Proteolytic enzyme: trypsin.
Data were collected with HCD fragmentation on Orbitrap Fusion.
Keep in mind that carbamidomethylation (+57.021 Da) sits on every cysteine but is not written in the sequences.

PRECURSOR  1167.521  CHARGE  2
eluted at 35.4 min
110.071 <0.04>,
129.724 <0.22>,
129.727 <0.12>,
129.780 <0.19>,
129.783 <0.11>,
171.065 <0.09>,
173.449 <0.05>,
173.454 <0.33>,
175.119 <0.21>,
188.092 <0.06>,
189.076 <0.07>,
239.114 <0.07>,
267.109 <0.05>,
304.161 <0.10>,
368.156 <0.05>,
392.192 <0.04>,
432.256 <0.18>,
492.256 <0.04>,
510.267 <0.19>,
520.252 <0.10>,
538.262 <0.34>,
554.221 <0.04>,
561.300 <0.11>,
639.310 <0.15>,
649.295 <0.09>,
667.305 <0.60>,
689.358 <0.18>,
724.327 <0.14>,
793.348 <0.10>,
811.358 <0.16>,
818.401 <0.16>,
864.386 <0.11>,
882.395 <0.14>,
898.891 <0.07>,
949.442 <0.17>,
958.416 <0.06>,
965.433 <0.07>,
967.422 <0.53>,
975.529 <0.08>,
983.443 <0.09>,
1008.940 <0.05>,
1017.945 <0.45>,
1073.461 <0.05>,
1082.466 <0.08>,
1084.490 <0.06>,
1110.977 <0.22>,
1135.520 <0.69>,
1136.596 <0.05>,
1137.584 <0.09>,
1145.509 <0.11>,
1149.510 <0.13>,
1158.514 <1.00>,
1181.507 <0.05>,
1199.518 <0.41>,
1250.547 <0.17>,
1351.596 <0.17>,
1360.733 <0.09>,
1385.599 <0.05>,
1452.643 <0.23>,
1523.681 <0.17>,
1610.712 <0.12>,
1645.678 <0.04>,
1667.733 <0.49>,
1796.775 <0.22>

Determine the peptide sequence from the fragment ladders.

At charge 2+, a precursor m/z of 1167.521 gives a neutral mass of 2333.027 Da.

The y series is read from the C-terminus and starts from water plus a proton (19.018):
y1 175.119: +156.101 = R
y2 304.161: +129.042 = E
y3 432.256: +128.095 = K
y4 561.300: +129.044 = E
y5 689.358: +128.058 = Q
y6 818.401: +129.043 = E
y7 949.442: +131.041 = M
y8 1135.520: +186.078 = W
y9 1250.547: +115.027 = D
y10 1351.596: +101.049 = T
y11 1452.643: +101.047 = T
y12 1523.681: +71.038 = A
y13 1610.712: +87.031 = S
y14 1667.733: +57.021 = G
y15 1796.775: +129.042 = E
Delta mass, final y ion to intact peptide (MH+): 537.26 = a gap of unknown composition

b series, N-terminal end first, starting from the mass of a proton (1.007):
b? 538.262: +537.255 = a gap of unknown composition
b? 667.305: +129.043 = E
b? 724.327: +57.022 = G
b? 811.358: +87.031 = S
b? 882.395: +71.037 = A
b? 983.443: +101.048 = T
b? 1084.490: +101.047 = T
b? 1199.518: +115.028 = D
b? 1385.599: +186.081 = W
b? 1645.678: +260.079 = a mass that would fit E + M

These steps get as far as <gap 537.255>EGSATTDWMEQEKER, leaving the gaps open.

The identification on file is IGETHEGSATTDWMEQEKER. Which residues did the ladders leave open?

- IGETH: calculated 537.255, observed 537.255
Whole peptide: calculated 2333.023 Da, measured 2333.027.

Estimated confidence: secure, 99%
Identified fragments:
y1	175.119
y2	304.161
y3	432.256
y4	561.300
y5	689.358
y6	818.401
y7	949.442
y8	1135.520
y9	1250.547
y10	1351.596
y11	1452.643
y12	1523.681
y13	1610.712
y14	1667.733
y15	1796.775
y15²⁺	898.891
y16²⁺	967.422
y17²⁺	1017.945
y18²⁺	1082.466
y19²⁺	1110.977
b5	538.262
b6	667.305
b7	724.327
b8	811.358
b9	882.395
b10	983.443
b11	1084.490
b12	1199.518
b13	1385.599
b15	1645.678
y16-H2O²⁺	958.416
y17-H2O²⁺	1008.940
y18-H2O²⁺	1073.461
b5-H2O	520.252
b6-H2O	649.295
b8-H2O	793.348
b9-H2O	864.386
b10-H2O	965.433
b12-H2O	1181.507
a5	510.267
a6	639.310
precursor-H2O²⁺	1158.514
int. TH	239.114
int. HE	267.109
int. ETH	368.156
H immonium	110.071